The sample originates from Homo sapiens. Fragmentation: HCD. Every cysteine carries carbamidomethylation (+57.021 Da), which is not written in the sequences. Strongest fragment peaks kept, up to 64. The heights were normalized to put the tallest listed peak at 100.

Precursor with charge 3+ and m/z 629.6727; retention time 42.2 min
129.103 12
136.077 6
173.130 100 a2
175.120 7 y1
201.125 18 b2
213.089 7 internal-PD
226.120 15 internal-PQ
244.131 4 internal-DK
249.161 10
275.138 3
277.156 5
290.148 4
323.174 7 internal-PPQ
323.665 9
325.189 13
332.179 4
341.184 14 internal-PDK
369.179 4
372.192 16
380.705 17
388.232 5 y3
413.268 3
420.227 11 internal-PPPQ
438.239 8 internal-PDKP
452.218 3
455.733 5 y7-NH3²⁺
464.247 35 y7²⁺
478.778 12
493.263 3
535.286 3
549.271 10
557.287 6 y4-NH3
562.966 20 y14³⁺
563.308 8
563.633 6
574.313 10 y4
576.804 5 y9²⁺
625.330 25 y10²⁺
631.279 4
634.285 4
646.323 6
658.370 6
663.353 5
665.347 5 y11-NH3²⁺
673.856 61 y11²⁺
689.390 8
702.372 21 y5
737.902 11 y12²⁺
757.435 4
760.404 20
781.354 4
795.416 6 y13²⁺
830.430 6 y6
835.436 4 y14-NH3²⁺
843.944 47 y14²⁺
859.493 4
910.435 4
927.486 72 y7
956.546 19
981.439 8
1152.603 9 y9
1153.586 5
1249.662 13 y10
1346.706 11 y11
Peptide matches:
* SLPDKPPPQPQQWNVR (99%)
Modified residues: none
Calculated monoisotopic mass: 1885.9799 Da
Mass error: +8.7 ppm
Intensity explained: 69%
Protein: Condensin-2 complex subunit D3 (NCAPD3, P42695)
Residues: 1458-1473